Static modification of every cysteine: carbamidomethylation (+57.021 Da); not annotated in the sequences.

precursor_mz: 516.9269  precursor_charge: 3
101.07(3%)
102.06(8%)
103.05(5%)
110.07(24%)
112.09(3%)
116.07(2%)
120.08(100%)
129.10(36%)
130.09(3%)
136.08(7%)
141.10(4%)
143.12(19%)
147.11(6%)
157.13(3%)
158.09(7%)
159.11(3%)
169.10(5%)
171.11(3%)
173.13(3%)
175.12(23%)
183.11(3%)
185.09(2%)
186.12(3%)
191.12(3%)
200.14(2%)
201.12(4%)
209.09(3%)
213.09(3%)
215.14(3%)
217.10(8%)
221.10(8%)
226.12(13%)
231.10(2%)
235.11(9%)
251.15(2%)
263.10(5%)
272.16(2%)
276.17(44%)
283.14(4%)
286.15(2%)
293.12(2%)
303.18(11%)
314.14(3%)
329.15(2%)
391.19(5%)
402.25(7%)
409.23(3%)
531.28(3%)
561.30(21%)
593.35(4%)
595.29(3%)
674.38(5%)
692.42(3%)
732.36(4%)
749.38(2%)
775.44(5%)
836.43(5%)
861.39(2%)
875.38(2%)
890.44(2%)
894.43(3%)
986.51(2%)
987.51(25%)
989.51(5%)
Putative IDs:
1. FDGNKPDTLGLN(deam)TR (near certain, 99%)
Modifications: deamidation on N12
Theoretical neutral mass: 1547.7580 Da
Precursor mass error: +0.6 ppm
Matched intensity: 55%
Backbone bonds with an ion: 8 of 13
Neutral mass: 1547.759 Da
Order not shown by the fragments: F1-D2, G3-K5, P6-D7, G10-L11
Ions assigned: 112.09 -> imm. R-NH3; 120.08 -> imm. F; 143.12 -> int LG-CO; 158.09 -> y1-NH3; 171.11 -> int LG; 175.12 -> y1; 185.09 -> int PD-CO; 213.09 -> int PD; 215.14 -> int TL; 235.11 -> a2; 263.10 -> b2; 272.16 -> int TLG; 276.17 -> y2; 314.14 -> int PDT; 391.19 -> y3; 561.30 -> y5; 674.38 -> y6; 775.44 -> y7; 875.38 -> b8; 987.51 -> y9

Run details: Organism: Homo sapiens. Sample details: material: liver tissue; method: LC-MS/MS, Q Exactive HF. The digesting enzyme was trypsin. Method used for fragmentation: HCD.